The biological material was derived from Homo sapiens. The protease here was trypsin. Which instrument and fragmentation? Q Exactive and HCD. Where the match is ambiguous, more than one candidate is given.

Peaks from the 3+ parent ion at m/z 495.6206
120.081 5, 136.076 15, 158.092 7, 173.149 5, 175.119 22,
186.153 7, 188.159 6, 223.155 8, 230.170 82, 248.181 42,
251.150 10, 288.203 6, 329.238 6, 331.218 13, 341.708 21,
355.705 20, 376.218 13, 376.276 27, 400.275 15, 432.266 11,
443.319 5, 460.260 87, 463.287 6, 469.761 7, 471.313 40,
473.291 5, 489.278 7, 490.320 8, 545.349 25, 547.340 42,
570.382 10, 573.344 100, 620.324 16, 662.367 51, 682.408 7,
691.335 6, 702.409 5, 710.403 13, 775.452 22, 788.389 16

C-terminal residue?
K (lysine).

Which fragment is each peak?
376.276 is y1+, 490.320 is y2+, 547.340 is y3+, 662.367 is y4+, 775.452 is y5+, 331.218 is b1+, 460.260 is b2+, 573.344 is b3+, 710.403 is b4+, 355.705 is b4++, 469.761 is b6++, 473.291 is y2-NH3+, 432.266 is a2+, 545.349 is a3+, 682.408 is a4+, 223.155 is internal-LH-CO, 251.150 is internal-LH, 230.170 is cleaved tag

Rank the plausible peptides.
[TMT6plex]-TELHLDGNK[TMT6plex]
Estimated confidence: very strong, 99%
Other contenders: none

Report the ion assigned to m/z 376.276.
Ion y1+ is the peak at m/z 376.276: the last residue (K), charge 1+.